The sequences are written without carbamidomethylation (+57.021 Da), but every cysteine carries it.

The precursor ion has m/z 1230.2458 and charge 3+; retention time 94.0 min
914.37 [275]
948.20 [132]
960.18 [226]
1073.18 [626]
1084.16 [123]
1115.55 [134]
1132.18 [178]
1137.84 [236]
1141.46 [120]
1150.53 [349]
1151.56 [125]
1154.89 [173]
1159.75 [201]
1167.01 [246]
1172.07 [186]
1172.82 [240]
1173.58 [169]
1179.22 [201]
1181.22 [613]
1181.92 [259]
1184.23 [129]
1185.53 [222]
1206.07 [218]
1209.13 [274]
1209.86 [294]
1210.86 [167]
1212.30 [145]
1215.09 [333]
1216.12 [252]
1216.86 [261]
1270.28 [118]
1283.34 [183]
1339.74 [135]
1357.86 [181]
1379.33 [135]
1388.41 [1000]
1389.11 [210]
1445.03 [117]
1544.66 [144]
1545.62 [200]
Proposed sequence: EGSLGDELLPLGYAEPEPQEGASAGAPS(ph)PTLELASR, probability 55%; else EGSLGDELLPLGYAEPEPQEGASAGAPSPTLELAS(ph)R, probability 25%; else EGSLGDELLPLGYAEPEPQEGASAGAPSPT(ph)LELASR, probability 10%
Taxon: Mus musculus; Neutral mass: 3687.716 Da
Ions assigned, assuming the first: {"1388.41": "y27²⁺", "1073.18": "y21²⁺", "1150.53": "y10", "914.37": "b9", "1137.84": "y22²⁺", "960.18": "y19²⁺", "1206.07": "b24²⁺", "1283.34": "y25²⁺", "1544.66": "b15", "1339.74": "y26²⁺", "1151.56": "y10 iso1", "1270.28": "b26²⁺", "1445.03": "y28²⁺"}

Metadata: The biological material was derived from Mus musculus. Peptides were produced with trypsin as the protease. Fragment spectra were generated by CID and measured on LTQ Orbitrap Elite. Low-resolution MS/MS; allow 0.5 m/z on fragment masses.